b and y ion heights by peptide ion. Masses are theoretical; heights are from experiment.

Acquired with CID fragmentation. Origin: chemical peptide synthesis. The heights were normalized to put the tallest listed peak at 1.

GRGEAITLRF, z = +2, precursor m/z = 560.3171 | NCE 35
[166.086, 0.050] "y1"
[214.130, 0.102] "b2"
[236.119, 0.006] "b5++"
[271.151, 0.036] "b3"
[322.187, 0.066] "y2"
[325.205, 0.021] "y5++"
[343.185, 0.012] "b7++"
[360.724, 0.001] "y6++"
[399.727, 0.007] "b8++"
[400.194, 0.197] "b4"
[425.245, 0.015] "y7++"
[435.271, 0.088] "y3"
[471.231, 0.083] "b5"
[477.778, 1.000] "b9++"
[531.806, 0.048] "y9++"
[536.319, 0.313] "y4"
[584.315, 0.243] "b6"
[649.403, 0.170] "y5"
[685.363, 0.203] "b7"
[720.440, 0.392] "y6"
[798.447, 0.232] "b8"
[849.483, 0.083] "y7"
[906.504, 0.497] "y8"
[954.548, 0.051] "b9"
[1062.605, 0.002] "y9"

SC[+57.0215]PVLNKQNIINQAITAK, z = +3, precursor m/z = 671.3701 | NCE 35
[218.150, 0.002] "y2"
[248.070, 0.056] "b2"
[252.163, 0.001] "y5++"
[316.192, 0.003] "y6++"
[319.198, 0.016] "y3"
[345.123, 0.003] "b3"
[373.214, 0.004] "y7++"
[400.210, 0.003] "b7++"
[429.756, 0.009] "y8++"
[432.282, 0.011] "y4"
[444.191, 0.015] "b4"
[464.239, 0.004] "b8++"
[486.298, 0.007] "y9++"
[503.319, 0.018] "y5"
[521.261, 0.018] "b9++"
[543.319, 0.013] "y10++"
[557.275, 0.025] "b5"
[577.803, 0.064] "b10++"
[607.349, 0.012] "y11++"
[631.377, 0.019] "y6"
[634.345, 0.038] "b11++"
[691.366, 0.007] "b12++"
[728.418, 0.035] "y13++"
[745.420, 0.066] "y7"
[755.396, 0.008] "b13++"
[784.960, 0.052] "y14++"
[790.914, 0.009] "b14++"
[799.413, 0.010] "b7"
[834.494, 0.019] "y15++"
[847.456, 0.040] "b15++"
[858.504, 0.110] "y8"
[883.020, 1.000] "y16++"
[897.980, 0.007] "b16++"
[927.472, 0.008] "b8"
[933.499, 0.014] "b17++"
[971.588, 0.012] "y9"
[1041.515, 0.006] "b9"
[1085.631, 0.007] "y10"
[1154.599, 0.005] "b10"
[1213.690, 0.003] "y11"
[1267.683, 0.002] "b11"
[1341.785, 0.001] "y12"
[1381.726, 0.001] "b12"
[1455.828, 0.001] "y13"

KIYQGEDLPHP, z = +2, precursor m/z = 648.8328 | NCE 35
[242.186, 0.031] "b2"
[253.130, 0.030] "y2"
[350.182, 0.035] "y3"
[354.172, 0.016] "y6++"
[360.190, 0.053] "b6++"
[382.682, 0.019] "y7++"
[405.250, 0.033] "b3"
[463.266, 0.115] "y4"
[474.245, 0.022] "b8++"
[528.243, 0.070] "y9++"
[533.308, 0.223] "b4"
[578.293, 0.097] "y5"
[584.785, 0.152] "y10++"
[590.330, 0.071] "b5"
[591.301, 1.000] "b10++"
[707.336, 0.028] "y6"
[719.372, 0.031] "b6"
[764.357, 0.084] "y7"
[834.399, 0.198] "b7"
[892.416, 0.026] "y8"
[947.483, 0.109] "b8"
[1044.536, 0.035] "b9"
[1055.479, 0.093] "y9"
[1168.563, 0.065] "y10"
[1181.595, 0.063] "b10"

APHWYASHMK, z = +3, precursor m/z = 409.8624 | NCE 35
[147.113, 0.031] "y1"
[169.097, 0.165] "b2"
[208.110, 0.021] "y3++"
[246.621, 0.009] "b4++"
[251.626, 0.041] "y4++"
[278.153, 0.085] "y2"
[287.144, 0.052] "y5++"
[306.156, 0.036] "b3"
[328.153, 0.058] "b5++"
[363.672, 0.039] "b6++"
[368.676, 0.031] "y6++"
[415.212, 0.020] "y3"
[461.716, 0.201] "y7++"
[475.717, 0.104] "b8++"
[492.235, 0.019] "b4"
[502.244, 0.204] "y4"
[530.245, 1.000] "y8++"
[541.237, 0.090] "b9++"
[573.281, 0.158] "y5"
[578.771, 0.524] "y9++"
[655.299, 0.046] "b5"
[726.336, 0.016] "b6"
[736.345, 0.038] "y6"
[813.368, 0.007] "b7"
[922.424, 0.029] "y7"
[950.427, 0.002] "b8"

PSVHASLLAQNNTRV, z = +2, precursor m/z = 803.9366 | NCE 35
[274.187, 0.033] "y2"
[284.160, 0.012] "b3"
[375.235, 0.061] "y3"
[403.232, 0.027] "b8++"
[421.219, 0.142] "b4"
[458.254, 0.021] "y8++"
[489.278, 0.088] "y4"
[492.257, 0.223] "b5"
[558.312, 0.006] "y10++"
[579.289, 0.115] "b6"
[603.321, 0.356] "y5"
[662.360, 0.553] "y12++"
[667.347, 0.012] "b13++"
[692.373, 0.283] "b7"
[711.894, 0.126] "y13++"
[731.379, 0.484] "y6"
[745.397, 0.768] "b14++"
[755.410, 0.077] "y14++"
[805.457, 0.009] "b8"
[876.494, 0.295] "b9"
[915.501, 0.756] "y8"
[1004.552, 0.196] "b10"
[1028.585, 0.347] "y9"
[1115.617, 1.000] "y10"
[1118.595, 0.082] "b11"
[1186.654, 0.684] "y11"
[1232.638, 0.054] "b12"
[1323.713, 0.137] "y12"
[1333.686, 0.031] "b13"
[1422.781, 0.010] "y13"
[1509.813, 0.004] "y14"

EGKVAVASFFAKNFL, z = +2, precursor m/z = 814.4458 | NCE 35
[279.170, 0.033] "y2"
[315.166, 0.033] "b3"
[328.192, 0.009] "b7++"
[393.213, 0.029] "y3"
[414.235, 0.078] "b4"
[445.243, 0.004] "b9++"
[485.272, 0.101] "b5"
[487.261, 0.007] "y8++"
[521.308, 0.172] "y4"
[554.295, 0.022] "b11++"
[572.313, 0.010] "y10++"
[584.340, 0.178] "b6"
[592.345, 0.146] "y5"
[618.343, 0.032] "b12++"
[655.377, 0.203] "b7"
[657.366, 0.112] "y12++"
[675.364, 0.142] "b13++"
[721.414, 0.119] "y13++"
[739.414, 0.432] "y6"
[742.409, 0.084] "b8"
[748.898, 1.000] "b14++"
[749.924, 0.197] "y14++"
[886.482, 0.128] "y7"
[889.478, 0.095] "b9"
[973.514, 0.278] "y8"
[1036.546, 0.120] "b10"
[1044.551, 0.458] "y9"
[1107.583, 0.180] "b11"
[1143.620, 0.225] "y10"
[1214.657, 0.247] "y11"
[1235.678, 0.190] "b12"
[1313.725, 0.119] "y12"
[1349.721, 0.034] "b13"
[1441.820, 0.002] "y13"
[1496.790, 0.002] "b14"

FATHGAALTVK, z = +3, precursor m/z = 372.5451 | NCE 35
[147.113, 0.036] "y1"
[174.118, 0.014] "y3++"
[219.113, 0.174] "b2"
[229.113, 0.061] "b4++"
[230.660, 0.020] "y4++"
[246.181, 0.013] "y2"
[257.624, 0.018] "b5++"
[266.179, 0.014] "y5++"
[293.143, 0.027] "b6++"
[320.160, 0.020] "b3"
[328.661, 0.020] "b7++"
[330.208, 0.026] "y7++"
[347.229, 0.103] "y3"
[385.203, 0.009] "b8++"
[398.737, 0.161] "y8++"
[435.727, 0.007] "b9++"
[449.261, 0.901] "y9++"
[457.219, 0.019] "b4"
[460.313, 0.070] "y4"
[484.780, 1.000] "y10++"
[485.261, 0.616] "b10++"
[514.241, 0.012] "b5"
[531.350, 0.104] "y5"
[585.278, 0.016] "b6"
[602.387, 0.019] "y6"
[656.315, 0.024] "b7"
[659.409, 0.139] "y7"
[769.399, 0.009] "b8"
[796.468, 0.004] "y8"
[870.447, 0.016] "b9"

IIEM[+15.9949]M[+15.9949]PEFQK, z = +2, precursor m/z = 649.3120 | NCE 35
[227.175, 0.190] "b2"
[275.171, 0.125] "y2"
[324.671, 0.006] "y5++"
[356.218, 0.073] "b3"
[398.189, 0.029] "y6++"
[422.240, 0.463] "y3"
[471.707, 0.051] "y7++"
[503.253, 0.183] "b4"
[536.228, 0.809] "y8++"
[551.282, 0.062] "y4"
[592.770, 0.365] "y9++"
[747.342, 0.011] "b6"
[795.371, 0.337] "y6"
[876.384, 0.211] "b7"
[942.406, 0.396] "y7"
[1023.453, 0.217] "b8"
[1071.448, 1.000] "y8"
[1151.511, 0.224] "b9"
[1184.533, 0.028] "y9"

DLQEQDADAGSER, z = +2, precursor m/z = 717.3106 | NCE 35
[229.118, 0.064] "b2"
[304.162, 0.089] "y2"
[353.162, 0.002] "y7++"
[357.177, 0.208] "b3"
[391.194, 0.251] "y3"
[448.215, 0.754] "y4"
[474.704, 0.021] "y9++"
[486.219, 0.362] "b4"
[519.252, 0.592] "y5"
[539.226, 0.004] "y10++"
[603.255, 1.000] "y11++"
[614.278, 0.282] "b5"
[634.279, 0.705] "y6"
[659.797, 0.081] "y12++"
[705.316, 0.444] "y7"
[729.305, 0.118] "b6"
[800.342, 0.323] "b7"
[820.343, 0.871] "y8"
[915.369, 0.288] "b8"
[948.402, 0.624] "y9"
[986.406, 0.423] "b9"
[1043.428, 0.193] "b10"
[1077.444, 0.816] "y10"
[1130.460, 0.088] "b11"
[1205.503, 0.065] "y11"
[1259.502, 0.061] "b12"
[1318.587, 0.001] "y12"

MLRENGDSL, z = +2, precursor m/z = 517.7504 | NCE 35
[219.134, 0.303] "y2"
[245.132, 0.104] "b2"
[322.663, 0.006] "b5++"
[334.161, 0.021] "y3"
[351.174, 0.009] "b6++"
[391.182, 0.041] "y4"
[401.233, 0.119] "b3"
[408.687, 0.118] "b7++"
[452.203, 1.000] "b8++"
[452.230, 1.000] "y8++"
[505.225, 0.029] "y5"
[530.276, 0.063] "b4"
[634.268, 0.038] "y6"
[644.318, 0.165] "b5"
[701.340, 0.097] "b6"
[790.369, 0.335] "y7"
[816.367, 0.622] "b7"
[903.399, 0.336] "b8"
[903.453, 0.336] "y8"

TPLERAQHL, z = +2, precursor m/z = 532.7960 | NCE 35
[199.108, 0.039] "b2"
[269.161, 0.249] "y2"
[299.171, 0.006] "b5++"
[312.192, 0.033] "b3"
[334.690, 0.012] "b6++"
[377.204, 0.038] "y6++"
[397.219, 0.037] "y3"
[398.719, 0.011] "b7++"
[433.746, 0.164] "y7++"
[441.234, 0.131] "b4"
[467.249, 1.000] "b8++"
[468.257, 0.483] "y4"
[482.272, 0.399] "y8++"
[597.336, 0.078] "b5"
[624.358, 0.138] "y5"
[668.373, 0.060] "b6"
[753.400, 0.163] "y6"
[796.431, 0.470] "b7"
[866.484, 0.151] "y7"
[933.490, 0.037] "b8"
[963.537, 0.008] "y8"

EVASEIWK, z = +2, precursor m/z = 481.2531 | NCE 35
[147.113, 0.146] "y1"
[229.118, 0.068] "b2"
[288.163, 0.008] "y4++"
[300.155, 0.011] "b3"
[331.679, 0.014] "y5++"
[333.192, 0.517] "y2"
[367.198, 0.572] "y6++"
[387.187, 0.004] "b4"
[416.732, 0.004] "y7++"
[446.276, 0.439] "y3"
[516.230, 0.004] "b5"
[575.319, 1.000] "y4"
[629.314, 0.005] "b6"
[662.351, 0.681] "y5"
[733.388, 0.515] "y6"
[815.393, 0.009] "b7"
[832.456, 0.006] "y7"

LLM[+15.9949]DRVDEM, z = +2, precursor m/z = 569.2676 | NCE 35
[227.175, 0.235] "b2"
[279.101, 0.090] "y2"
[323.173, 0.006] "b5++"
[325.152, 0.005] "y5++"
[372.707, 0.009] "b6++"
[374.211, 0.117] "b3"
[394.128, 0.084] "y3"
[430.221, 0.146] "b7++"
[456.184, 0.158] "y7++"
[489.238, 0.066] "b4"
[493.196, 0.130] "y4"
[494.742, 0.697] "b8++"
[512.726, 0.233] "y8++"
[645.339, 0.164] "b5"
[649.297, 0.077] "y5"
[744.407, 0.343] "b6"
[764.324, 0.329] "y6"
[859.434, 0.461] "b7"
[911.360, 1.000] "y7"
[988.477, 0.444] "b8"
[1024.444, 0.058] "y8"